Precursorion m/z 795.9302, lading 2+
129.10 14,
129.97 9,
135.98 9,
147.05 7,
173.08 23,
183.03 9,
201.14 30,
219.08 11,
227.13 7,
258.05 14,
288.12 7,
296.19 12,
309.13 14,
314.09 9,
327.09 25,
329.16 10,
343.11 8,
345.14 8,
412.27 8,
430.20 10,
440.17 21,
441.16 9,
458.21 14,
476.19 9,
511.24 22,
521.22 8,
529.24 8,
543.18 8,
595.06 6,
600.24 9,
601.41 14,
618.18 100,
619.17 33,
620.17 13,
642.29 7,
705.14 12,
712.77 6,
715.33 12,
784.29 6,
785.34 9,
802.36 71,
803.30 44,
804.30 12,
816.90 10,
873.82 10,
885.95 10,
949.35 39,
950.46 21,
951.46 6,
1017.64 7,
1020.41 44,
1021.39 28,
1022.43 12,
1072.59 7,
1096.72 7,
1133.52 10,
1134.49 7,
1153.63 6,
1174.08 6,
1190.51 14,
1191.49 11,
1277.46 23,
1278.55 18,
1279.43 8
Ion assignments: 618.18 -> y5 | 802.36 -> y7 | 803.30 -> y7 M+1 | 1020.41 -> y9 | 949.35 -> y8 | 619.17 -> y5 M+1 | 201.14 -> b2 | 1021.39 -> y9 M+1 | 1277.46 -> y12 | 173.08 -> a2 | 950.46 -> y8 M+1 | 440.17 -> b5-H2O | 1278.55 -> y12 M+1 | 129.10 -> y1-H2O | 1190.51 -> y11 | 458.21 -> b5 | 705.14 -> y6 | 296.19 -> b3-H2O | 1191.49 -> y11 M+1 | 430.20 -> a5 | 1133.52 -> y10 | 785.34 -> y7-NH3 | 183.03 -> b2-H2O | 135.98 -> immonium Y | 314.09 -> b3 | 600.24 -> y5-H2O | 521.22 -> y4 | 543.18 -> a6 | 1134.49 -> y10 M+1 | 147.05 -> y1 | 642.29 -> b7 | 784.29 -> y7-H2O
Hits:
1. ISISGIAFPSPPNYK (99%)
PTMs: none
Precursor error: +0.3 ppm
Matched intensity: 68%
Bonds covered: 11 of 14
Source protein: transketolase (tktl2.L, Q9I8J7)
Protein's organism: Xenopus laevis

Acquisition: The sample originates from Xenopus laevis. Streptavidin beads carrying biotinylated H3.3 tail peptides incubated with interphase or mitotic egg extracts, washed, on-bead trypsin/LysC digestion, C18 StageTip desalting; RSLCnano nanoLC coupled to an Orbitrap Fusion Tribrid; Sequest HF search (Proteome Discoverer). Experimental condition: material: egg extract; extract: biotinylated H3.3 N-terminal tail peptide pull-down, streptavidin beads. The digestion used trypsin. Fragmentation method: HCD. Fragment tolerance: 0.5 m/z.